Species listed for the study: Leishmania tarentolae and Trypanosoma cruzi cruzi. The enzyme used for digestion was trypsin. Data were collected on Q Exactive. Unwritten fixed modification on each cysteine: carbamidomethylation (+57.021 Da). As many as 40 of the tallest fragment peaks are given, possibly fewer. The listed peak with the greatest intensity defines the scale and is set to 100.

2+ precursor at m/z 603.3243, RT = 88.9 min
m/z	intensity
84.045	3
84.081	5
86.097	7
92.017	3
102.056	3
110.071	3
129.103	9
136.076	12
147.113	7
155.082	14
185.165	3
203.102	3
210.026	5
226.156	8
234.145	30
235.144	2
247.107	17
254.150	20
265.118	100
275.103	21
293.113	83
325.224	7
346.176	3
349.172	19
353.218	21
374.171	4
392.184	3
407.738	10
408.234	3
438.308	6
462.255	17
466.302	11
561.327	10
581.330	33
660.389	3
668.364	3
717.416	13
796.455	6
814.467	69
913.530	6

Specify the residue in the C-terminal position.
Lysine (K)

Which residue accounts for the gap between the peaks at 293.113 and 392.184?
The residue matching the gap of 99.071 is valine (V), residue mass 99.068.

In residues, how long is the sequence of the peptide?
Number of residues: 11.

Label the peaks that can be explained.
147.113 y1+ +K, 234.145 y2+ +S, 349.172 y3+ +N(deam), 462.255 y4+ +L, 561.327 y5+ +V, 660.389 y6+ +V, 717.416 y7+ +G, 814.467 y8+ +P, 407.738 y8++, 913.530 y9+ +V, 293.113 b2+ +EY, 392.184 b3+ +V, 129.103 y1-H2O+, 796.455 y8-H2O+, 275.103 b2-H2O+, 374.171 b3-H2O+, 102.056 a1+, 265.118 a2+, 155.082 internal-PG, 254.150 internal-VPG, 353.218 internal-VPGV, 466.302 internal-PGVVL, 581.330 internal-PGVVLN(deam), 84.045 imm. E-H2O, 84.081 imm. K-NH3, 86.097 imm. L/I, 136.076 imm. Y

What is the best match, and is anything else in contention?
1) EYVPGVVLN(deam)SK: 0.99

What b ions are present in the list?
b2 and b3.

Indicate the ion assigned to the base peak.
The peak at m/z 265.118 is a2+: the first 2 residues (EY), charge 1+, minus CO.

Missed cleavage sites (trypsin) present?
The peptide contains none.